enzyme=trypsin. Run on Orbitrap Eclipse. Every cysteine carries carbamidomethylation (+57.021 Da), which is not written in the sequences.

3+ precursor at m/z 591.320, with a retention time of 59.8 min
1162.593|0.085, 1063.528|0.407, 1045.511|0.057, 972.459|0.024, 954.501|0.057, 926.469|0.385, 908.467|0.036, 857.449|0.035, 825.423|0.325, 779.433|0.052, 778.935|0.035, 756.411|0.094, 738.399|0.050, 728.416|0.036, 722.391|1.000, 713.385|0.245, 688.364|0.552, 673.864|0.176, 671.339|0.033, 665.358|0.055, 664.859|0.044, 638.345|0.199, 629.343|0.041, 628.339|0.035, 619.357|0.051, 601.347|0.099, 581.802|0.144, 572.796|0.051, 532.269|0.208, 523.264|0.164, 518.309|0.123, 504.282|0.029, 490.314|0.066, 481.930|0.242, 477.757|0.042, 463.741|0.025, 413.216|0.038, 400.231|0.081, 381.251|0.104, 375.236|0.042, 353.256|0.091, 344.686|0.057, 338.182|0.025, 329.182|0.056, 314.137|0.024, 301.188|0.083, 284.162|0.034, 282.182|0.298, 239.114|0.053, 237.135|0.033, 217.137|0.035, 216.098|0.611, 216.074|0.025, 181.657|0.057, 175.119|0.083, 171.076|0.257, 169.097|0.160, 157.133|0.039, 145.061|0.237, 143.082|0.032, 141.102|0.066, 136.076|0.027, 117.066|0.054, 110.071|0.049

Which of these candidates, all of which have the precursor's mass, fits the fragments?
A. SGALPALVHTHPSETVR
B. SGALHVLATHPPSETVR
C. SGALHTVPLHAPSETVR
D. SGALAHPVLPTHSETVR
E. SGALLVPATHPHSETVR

A - SGALPALVHTHPSETVR.

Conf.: 99%
What each peak is:
* 110.071 = imm(H)
* 117.066 = a2
* 141.102 = int PA-CO
* 145.061 = b2
* 169.097 = int PA
* 175.119 = y1
* 216.098 = b3
* 237.135 = int VH
* 239.114 = int HT
* 282.182 = int ALP
* 301.188 = a4
* 314.137 = int PSE
* 329.182 = b4
* 338.182 = int VHT
* 344.686 = y6++
* 375.236 = y3
* 381.251 = int PALV
* 413.216 = y7++
* 463.741 = y8++
* 504.282 = y4
* 518.309 = int PALVH
* 523.264 = y9-H2O++
* 532.269 = y9++
* 572.796 = y10-H2O++
* 581.802 = y10++
* 619.357 = int PALVHT
* 629.343 = y11-H2O++
* 638.345 = y11++
* 664.859 = y12-H2O++
* 665.358 = y12-H2O++ iso1
* 671.339 = y6-NH3
* 673.864 = y12++
* 688.364 = y6
* 713.385 = y13-H2O++
* 722.391 = y13++
* 778.935 = y14++
* 779.433 = y14++ iso1
* 825.423 = y7
* 908.467 = y8-H2O
* 926.469 = y8
* 1045.511 = y9-H2O
* 1063.528 = y9
* 1162.593 = y10